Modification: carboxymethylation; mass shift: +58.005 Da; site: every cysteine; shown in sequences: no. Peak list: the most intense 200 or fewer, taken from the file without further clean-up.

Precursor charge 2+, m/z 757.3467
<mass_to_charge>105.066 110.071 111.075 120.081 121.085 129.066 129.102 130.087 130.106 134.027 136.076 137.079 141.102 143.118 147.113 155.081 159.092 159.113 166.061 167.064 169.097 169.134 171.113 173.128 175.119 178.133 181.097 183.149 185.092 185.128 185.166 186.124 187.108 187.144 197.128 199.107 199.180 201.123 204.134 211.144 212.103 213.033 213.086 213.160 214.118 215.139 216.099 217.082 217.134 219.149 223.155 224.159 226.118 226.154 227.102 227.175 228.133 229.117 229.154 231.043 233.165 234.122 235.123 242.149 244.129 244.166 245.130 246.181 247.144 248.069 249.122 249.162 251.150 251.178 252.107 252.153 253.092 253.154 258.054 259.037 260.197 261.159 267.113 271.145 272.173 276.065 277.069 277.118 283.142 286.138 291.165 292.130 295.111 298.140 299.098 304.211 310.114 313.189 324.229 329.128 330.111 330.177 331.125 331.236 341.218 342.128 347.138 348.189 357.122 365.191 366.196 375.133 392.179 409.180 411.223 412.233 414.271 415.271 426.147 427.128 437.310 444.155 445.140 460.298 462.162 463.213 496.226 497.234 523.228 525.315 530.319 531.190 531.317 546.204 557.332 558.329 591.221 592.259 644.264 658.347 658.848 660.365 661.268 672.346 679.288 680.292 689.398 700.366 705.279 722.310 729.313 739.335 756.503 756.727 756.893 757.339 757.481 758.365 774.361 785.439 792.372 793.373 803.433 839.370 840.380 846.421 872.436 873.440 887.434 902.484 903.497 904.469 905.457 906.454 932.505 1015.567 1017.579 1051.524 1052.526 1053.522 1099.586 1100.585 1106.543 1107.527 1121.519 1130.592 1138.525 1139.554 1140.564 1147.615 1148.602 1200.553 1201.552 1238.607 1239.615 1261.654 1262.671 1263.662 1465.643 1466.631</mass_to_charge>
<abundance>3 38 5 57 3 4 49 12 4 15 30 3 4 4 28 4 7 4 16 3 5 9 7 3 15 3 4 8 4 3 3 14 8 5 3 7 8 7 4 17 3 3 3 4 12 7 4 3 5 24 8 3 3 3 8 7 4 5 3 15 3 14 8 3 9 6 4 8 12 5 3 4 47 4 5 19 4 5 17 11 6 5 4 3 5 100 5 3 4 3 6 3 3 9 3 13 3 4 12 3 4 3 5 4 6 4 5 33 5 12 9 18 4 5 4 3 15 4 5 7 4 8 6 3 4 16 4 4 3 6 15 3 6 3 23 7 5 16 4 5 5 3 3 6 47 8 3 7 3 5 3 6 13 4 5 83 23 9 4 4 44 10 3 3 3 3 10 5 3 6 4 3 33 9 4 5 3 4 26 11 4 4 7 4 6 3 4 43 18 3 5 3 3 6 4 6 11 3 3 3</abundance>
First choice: CNVSFLLSEDGSGK (confidence 0.99)
PTMs: only the fixed ones
Elemental formula: C63H100N16O25S
Monoisotopic mass: 1512.6766 Da
Cleavages seen: 12 of 13
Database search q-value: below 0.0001
Taxon: Callithrix jacchus
Neutral mass: 1512.679 Da
Order not shown by the fragments: C1-N2
Interpreted peaks: [(120.081, "immonium F"), (121.085, "immonium F iso1"), (129.102, "y1-H2O"), (130.087, "y1-NH3"), (130.106, "y1-H2O iso1"), (134.027, "a1"), (147.113, "y1"), (173.128, "LS-CO internal"), (186.124, "y2-H2O"), (187.108, "y2-NH3"), (199.180, "LL-CO internal"), (201.123, "LS internal"), (204.134, "y2"), (214.118, "NV internal"), (217.082, "SE internal"), (227.175, "LL internal"), (233.165, "FL-CO internal"), (248.069, "a2"), (258.054, "b2-H2O"), (259.037, "b2-NH3"), (261.159, "FL internal"), (276.065, "b2"), (277.069, "b2 iso1"), (291.165, "y3"), (330.177, "y4-H2O"), (347.138, "a3"), (348.189, "y4"), (357.122, "b3-H2O"), (375.133, "b3"), (444.155, "b4-H2O"), (445.140, "b4-NH3"), (462.162, "b4"), (463.213, "y5"), (591.221, "b5-H2O"), (592.259, "y6"), (679.288, "y7"), (680.292, "y7 iso1"), (722.310, "b6"), (757.339, "precursor++"), (774.361, "y8-H2O"), (792.372, "y8"), (793.373, "y8 iso1"), (905.457, "y9"), (906.454, "y9 iso1"), (1052.526, "y10"), (1053.522, "y10 iso1"), (1139.554, "y11"), (1140.564, "y11 iso1")]

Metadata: Organisms in this study: Callithrix jacchus and Mus musculus. Cleavage enzyme: trypsin. MS/MS on Q Exactive HF-X, fragmentation by HCD.